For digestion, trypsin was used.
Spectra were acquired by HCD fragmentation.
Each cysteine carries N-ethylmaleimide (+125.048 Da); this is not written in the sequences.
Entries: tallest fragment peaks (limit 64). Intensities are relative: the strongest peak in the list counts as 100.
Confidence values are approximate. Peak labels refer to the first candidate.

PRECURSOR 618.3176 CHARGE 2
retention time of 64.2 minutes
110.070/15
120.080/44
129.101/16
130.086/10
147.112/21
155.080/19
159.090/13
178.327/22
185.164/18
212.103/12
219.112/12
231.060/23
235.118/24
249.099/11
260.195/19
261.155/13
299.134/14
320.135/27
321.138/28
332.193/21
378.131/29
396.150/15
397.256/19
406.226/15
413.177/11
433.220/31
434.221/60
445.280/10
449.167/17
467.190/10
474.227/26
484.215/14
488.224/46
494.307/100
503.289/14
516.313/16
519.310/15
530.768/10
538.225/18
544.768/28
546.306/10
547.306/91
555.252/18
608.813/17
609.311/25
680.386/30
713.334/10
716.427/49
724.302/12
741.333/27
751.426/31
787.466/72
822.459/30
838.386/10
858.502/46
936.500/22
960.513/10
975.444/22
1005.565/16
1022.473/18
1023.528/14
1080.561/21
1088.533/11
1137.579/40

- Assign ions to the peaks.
  - 147.112: y1
- 261.155: y2
- 332.193: y3
- 445.280: y4
- 516.313: y5
- 716.427: y7
- 787.466: y8
- 858.502: y9
- 1005.565: y10
- 503.289: y10++
- 231.060: b2
- 378.131: b3
- 449.167: b4
- 129.101: y1-H2O
- 130.086: y1-NH3
- 609.311: precursor-H2O++
- 120.080: imm F

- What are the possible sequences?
  1. N(deam)DFAASLAIANK 95%

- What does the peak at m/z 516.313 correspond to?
  The ion observed at m/z 516.313 is y5. It represents the last 5 residues (AIANK), charge 1+.

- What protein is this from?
  5-methyltetrahydropteroyltriglutamate--homocysteine S-methyltransferase (AAT19DRAFT_9825, A0A2T0A131, Rhodotorula toruloides), residues 306 to 317 (other genes whose proteins hold it: 1).

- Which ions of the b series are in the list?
  b2, b3 and b4.